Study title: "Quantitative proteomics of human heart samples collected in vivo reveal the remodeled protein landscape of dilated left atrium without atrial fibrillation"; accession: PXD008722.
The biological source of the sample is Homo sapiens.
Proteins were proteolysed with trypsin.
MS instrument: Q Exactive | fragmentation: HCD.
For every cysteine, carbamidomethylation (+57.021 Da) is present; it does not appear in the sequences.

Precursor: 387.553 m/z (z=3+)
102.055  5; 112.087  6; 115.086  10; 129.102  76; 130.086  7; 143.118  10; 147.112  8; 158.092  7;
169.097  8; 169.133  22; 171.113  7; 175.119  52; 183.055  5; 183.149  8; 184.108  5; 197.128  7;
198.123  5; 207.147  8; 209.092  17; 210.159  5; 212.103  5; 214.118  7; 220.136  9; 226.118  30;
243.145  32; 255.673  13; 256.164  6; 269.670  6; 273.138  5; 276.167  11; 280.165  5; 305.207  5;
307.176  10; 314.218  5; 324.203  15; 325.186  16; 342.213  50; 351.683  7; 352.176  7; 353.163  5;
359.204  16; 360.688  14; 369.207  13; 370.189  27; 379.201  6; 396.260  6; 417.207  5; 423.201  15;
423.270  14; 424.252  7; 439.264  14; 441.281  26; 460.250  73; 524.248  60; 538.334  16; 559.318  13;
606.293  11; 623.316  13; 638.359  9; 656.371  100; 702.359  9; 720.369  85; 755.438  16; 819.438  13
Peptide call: VNKVPVTM[Oxidation]TR
Est. probability: 99%
Other candidates: none close
Modifications: oxidation on M8
Calculated monoisotopic mass: 1159.6383 Da
Share of listed intensity explained: 69%
Cleavages seen: 8 of 9
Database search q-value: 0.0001
From protein: Titin (TTN, Q8WZ42)
Species: Homo sapiens
Observed mass: 1159.637 Da
Explained peaks: 656.371 (y6-CH4SO), 720.369 (y6), 460.250 (y4-CH4SO), 524.248 (y4), 175.119 (y1), 342.213 (b3), 243.145 (int. NK), 441.281 (b4), 169.133 (int. VP-CO), 755.438 (y7-CH4SO), 359.204 (y3-CH4SO), 538.334 (b5), 325.186 (b3-NH3), 324.203 (b3-H2O), 423.201 (y3), 360.688 (y6²⁺), 439.264 (int. NKVP), 423.270 (b4-H2O), 559.318 (y5-CH4SO), 623.316 (y5), 819.438 (y7), 276.167 (y2), 606.293 (y5-NH3), 702.359 (y6-H2O), 214.118 (b2), 424.252 (b4-NH3), 352.176 (y6-NH3²⁺), 351.683 (y6-H2O²⁺), 158.092 (y1-NH3), 197.128 (int. VP), 269.670 (b5²⁺), 112.087 (imm(R-NH3)), 314.218 (a3), 212.103 (y3²⁺)